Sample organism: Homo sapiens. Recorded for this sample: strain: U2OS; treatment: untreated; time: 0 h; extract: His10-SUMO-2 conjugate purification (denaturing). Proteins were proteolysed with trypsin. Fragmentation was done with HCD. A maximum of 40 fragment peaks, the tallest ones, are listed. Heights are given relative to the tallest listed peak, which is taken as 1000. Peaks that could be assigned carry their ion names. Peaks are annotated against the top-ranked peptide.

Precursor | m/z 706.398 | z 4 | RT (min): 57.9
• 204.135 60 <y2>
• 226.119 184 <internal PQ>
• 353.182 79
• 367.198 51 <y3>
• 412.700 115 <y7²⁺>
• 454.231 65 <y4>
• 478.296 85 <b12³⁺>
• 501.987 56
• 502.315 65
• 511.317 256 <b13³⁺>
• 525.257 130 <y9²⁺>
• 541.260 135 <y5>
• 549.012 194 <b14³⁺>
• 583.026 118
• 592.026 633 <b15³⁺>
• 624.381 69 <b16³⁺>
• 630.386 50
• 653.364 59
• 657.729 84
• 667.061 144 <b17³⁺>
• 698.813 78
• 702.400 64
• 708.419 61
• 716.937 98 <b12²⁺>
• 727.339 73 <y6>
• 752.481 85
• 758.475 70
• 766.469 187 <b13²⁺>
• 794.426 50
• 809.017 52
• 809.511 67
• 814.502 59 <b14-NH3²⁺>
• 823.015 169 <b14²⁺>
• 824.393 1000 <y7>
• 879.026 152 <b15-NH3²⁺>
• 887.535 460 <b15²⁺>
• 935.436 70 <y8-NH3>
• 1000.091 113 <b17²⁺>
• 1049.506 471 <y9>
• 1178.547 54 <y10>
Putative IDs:
1. RIYRHLRPGGILVLEPQPWSSYGK: 0.90
Modified residues: none
Elemental formula: C131H204N38O32
Calculated mass: 2821.5504 Da
Bonds covered: 11 of 23
Taxon: Homo sapiens
Measured neutral mass: 2821.563 Da